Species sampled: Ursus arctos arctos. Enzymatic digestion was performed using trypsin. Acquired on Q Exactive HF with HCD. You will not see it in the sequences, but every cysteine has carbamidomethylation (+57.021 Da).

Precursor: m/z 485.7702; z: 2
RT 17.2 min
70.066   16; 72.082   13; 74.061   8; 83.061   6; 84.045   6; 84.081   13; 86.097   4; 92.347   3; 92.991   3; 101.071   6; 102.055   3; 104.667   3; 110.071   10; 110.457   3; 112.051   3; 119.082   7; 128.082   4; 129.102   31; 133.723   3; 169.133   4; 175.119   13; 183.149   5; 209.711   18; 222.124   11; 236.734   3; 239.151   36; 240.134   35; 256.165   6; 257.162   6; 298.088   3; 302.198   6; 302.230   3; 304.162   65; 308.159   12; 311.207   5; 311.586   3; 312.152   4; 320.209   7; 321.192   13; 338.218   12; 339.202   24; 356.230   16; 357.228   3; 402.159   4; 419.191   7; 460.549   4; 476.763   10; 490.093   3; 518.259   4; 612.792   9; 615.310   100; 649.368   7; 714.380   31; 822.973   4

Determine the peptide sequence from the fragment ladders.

With a charge of 2+, the precursor at m/z 485.7702 amounts to 969.526 Da as a neutral molecule.

Reading the y ions from the C-terminus, with water plus a proton (19.018) as the start:
y1 175.119: +156.101 = R
y2 304.162: +129.043 = E
y3 419.191: +115.029 = D
y4 518.259: +99.068 = V
y5 615.310: +97.051 = P
y6 714.380: +99.070 = V
Remaining mass between the last y ion and MH+: 256.15 = perhaps K + Q (order unknown)

Series: b; read from: N-terminus; start: a proton (1.007):
b2 257.162: +256.155 = perhaps K + Q (order unknown)
b3 356.230: +99.068 = V

Sequence with mass gaps: <256.155>VPVDER.

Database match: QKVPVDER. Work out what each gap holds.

QK accounts for the 256.155 gap (calc. 256.154).
Whole peptide: calculated 969.524 Da, measured 969.526.

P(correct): 0.99
Peak identities: [(70.066, "imm(P)"), (72.082, "imm(V)"), (84.045, "imm(E-H2O)"), (84.081, "imm(K-NH3)"), (101.071, "a1"), (102.055, "imm(E)"), (175.119, "y1"), (239.151, "b2-H2O"), (240.134, "b2-NH3"), (257.162, "b2"), (304.162, "y2"), (308.159, "y5(2+)"), (338.218, "b3-H2O"), (339.202, "b3-NH3"), (356.230, "b3"), (402.159, "y3-NH3"), (419.191, "y3"), (476.763, "prec-H2O(2+)"), (518.259, "y4"), (615.310, "y5"), (649.368, "b6-H2O"), (714.380, "y6")]